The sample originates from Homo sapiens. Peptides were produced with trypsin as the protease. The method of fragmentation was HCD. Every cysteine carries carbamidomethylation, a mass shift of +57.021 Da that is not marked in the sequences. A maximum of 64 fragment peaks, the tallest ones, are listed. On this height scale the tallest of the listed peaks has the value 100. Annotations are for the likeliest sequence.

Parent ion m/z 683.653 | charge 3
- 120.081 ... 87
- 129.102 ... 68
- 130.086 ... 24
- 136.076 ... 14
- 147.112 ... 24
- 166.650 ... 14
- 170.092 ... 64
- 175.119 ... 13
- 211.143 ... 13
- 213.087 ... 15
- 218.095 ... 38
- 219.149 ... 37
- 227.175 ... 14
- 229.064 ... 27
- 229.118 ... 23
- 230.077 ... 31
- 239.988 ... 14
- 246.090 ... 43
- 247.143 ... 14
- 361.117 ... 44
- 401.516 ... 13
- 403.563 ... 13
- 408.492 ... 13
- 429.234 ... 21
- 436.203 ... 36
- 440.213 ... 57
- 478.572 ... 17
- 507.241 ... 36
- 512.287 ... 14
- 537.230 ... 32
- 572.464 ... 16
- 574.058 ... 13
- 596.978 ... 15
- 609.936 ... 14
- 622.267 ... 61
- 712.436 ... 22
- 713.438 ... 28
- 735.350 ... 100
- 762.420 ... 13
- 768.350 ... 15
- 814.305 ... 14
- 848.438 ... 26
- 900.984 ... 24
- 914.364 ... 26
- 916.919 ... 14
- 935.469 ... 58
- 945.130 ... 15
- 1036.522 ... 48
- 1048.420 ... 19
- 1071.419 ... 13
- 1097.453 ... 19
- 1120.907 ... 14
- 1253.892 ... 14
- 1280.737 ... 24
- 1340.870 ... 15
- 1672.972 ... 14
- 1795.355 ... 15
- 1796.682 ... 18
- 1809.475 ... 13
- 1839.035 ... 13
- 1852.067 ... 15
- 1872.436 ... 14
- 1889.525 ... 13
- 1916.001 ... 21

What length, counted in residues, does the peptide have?
The peptide has 19 residues.

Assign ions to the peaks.
147.112 -> y1+ | 436.203 -> y4+ | 507.241 -> y5+ | 622.267 -> y6+ | 735.350 -> y7+ | 848.438 -> y8+ | 935.469 -> y9+ | 1036.522 -> y10+ | 246.090 -> b2+ | 361.117 -> b3+ | 914.364 -> b8+ | 129.102 -> y1-H2O+ | 130.086 -> y1-NH3+ | 229.064 -> b2-NH3+ | 1097.453 -> b10-NH3+ | 218.095 -> a2+ | 429.234 -> internal-SLLN(deam) | 440.213 -> internal-DPLN

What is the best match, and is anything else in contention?
NMDPLNDNVTSLLN(deam)ASSDK
Reliability: 0.99

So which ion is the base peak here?
That's y7+ at m/z 735.350, in other words the last 7 residues (LNASSDK), charge 1+.

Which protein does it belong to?
Myosin-11 (MYH11, P35749), residues 595 to 613.

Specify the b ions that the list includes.
b2, b3 and b8.